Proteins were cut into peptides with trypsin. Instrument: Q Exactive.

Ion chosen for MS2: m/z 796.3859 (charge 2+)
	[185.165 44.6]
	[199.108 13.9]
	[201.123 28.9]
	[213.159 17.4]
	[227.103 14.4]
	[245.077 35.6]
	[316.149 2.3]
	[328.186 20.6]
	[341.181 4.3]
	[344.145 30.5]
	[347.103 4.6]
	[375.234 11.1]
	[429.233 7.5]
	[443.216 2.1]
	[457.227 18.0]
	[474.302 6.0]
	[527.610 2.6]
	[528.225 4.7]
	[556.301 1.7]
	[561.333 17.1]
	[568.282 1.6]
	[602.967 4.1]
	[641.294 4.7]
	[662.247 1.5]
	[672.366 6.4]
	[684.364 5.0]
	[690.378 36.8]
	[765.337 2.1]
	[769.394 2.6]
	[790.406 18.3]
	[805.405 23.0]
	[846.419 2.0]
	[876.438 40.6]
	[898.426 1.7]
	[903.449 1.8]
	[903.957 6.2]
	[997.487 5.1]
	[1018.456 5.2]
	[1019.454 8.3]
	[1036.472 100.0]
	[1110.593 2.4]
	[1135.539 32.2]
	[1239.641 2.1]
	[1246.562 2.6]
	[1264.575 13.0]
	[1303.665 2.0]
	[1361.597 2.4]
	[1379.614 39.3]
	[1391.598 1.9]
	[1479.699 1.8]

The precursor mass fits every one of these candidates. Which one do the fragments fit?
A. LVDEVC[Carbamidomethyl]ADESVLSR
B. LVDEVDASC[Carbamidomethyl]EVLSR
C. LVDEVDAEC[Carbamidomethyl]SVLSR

LVDEVC[Carbamidomethyl]ADESVLSR, labeled A.

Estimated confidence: secure, 99%
Explained peaks: 185.165 a2, 201.123 int. LS, 213.159 b2, 245.077 int. DE, 316.149 int. ESV, 328.186 b3, 344.145 int. VDE, 347.103 int. C[Carbamidomethyl]AD, 375.234 y3, 429.233 a4, 443.216 int. VDEV, 457.227 b4, 474.302 y4, 556.301 b5, 561.333 y5, 672.366 y6-H2O, 690.378 y6, 805.405 y7, 876.438 y8, 1018.456 y9-H2O, 1019.454 y9-NH3, 1036.472 y9, 1135.539 y10, 1246.562 y11-H2O, 1264.575 y11, 1361.597 y12-H2O, 1379.614 y12